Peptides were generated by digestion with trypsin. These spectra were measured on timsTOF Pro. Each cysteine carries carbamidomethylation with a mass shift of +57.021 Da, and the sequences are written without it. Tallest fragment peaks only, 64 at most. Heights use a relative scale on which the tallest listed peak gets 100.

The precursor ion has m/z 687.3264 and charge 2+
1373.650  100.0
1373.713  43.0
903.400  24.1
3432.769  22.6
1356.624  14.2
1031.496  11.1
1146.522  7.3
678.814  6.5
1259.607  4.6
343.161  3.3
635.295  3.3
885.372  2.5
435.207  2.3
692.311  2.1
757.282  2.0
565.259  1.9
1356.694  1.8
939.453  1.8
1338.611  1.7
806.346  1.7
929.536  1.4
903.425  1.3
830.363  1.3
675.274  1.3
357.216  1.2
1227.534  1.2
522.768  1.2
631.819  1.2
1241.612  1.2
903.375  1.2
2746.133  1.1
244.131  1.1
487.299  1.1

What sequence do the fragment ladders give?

Precursor m/z 687.3264 at 2+ works out to 1372.638 Da neutral mass.

Beginning at water plus a proton (19.018), read the y ions from the C-terminus:
y(n) 435.207: +416.189 = a stretch of undetermined residues
y(n) 692.311: +257.104 = tentatively A + W, or E + Q, order unknown
y(n) 806.346: +114.035 = N
y(n) 903.400: +97.054 = P
y(n) 1031.496: +128.096 = K
y(n) 1146.522: +115.026 = D
y(n) 1259.607: +113.085 = L/I
From the final y ion to the whole peptide (MH+): 114.04 = N

b series, N-terminal residue first, counted from a proton (1.007):
b(n) 343.161: +342.154 = a stretch of undetermined residues
b(n) 939.453: +596.292 = a stretch of undetermined residues
b(n) 1227.534: +288.081 = tentatively C(+57.02) + Q, order unknown
Whole peptide (MH+, less water) minus the last b ion: 128.10 = K

Sequence with mass gaps: NLDKPN[257.104][288.081]K. Leu and Ile weigh the same, so both are written L.

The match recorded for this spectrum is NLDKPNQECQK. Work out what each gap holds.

- QE: calculated 257.101, observed 257.104
- C[Carbamidomethyl]Q: calculated 288.089, observed 288.081
The whole peptide comes to 1372.641 Da, against 1372.638 measured.

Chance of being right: 99%
Fragment annotation:
parent: 1373.650
y(7): 903.400
y(8): 1031.496
y(9): 1146.522
parent-NH3++: 678.814
y(10): 1259.607
b(3): 343.161
y(3): 435.207
y(5): 692.311
b(8): 939.453
y(6): 806.346
y(5)-NH3: 675.274
internal LDK: 357.216
b(10): 1227.534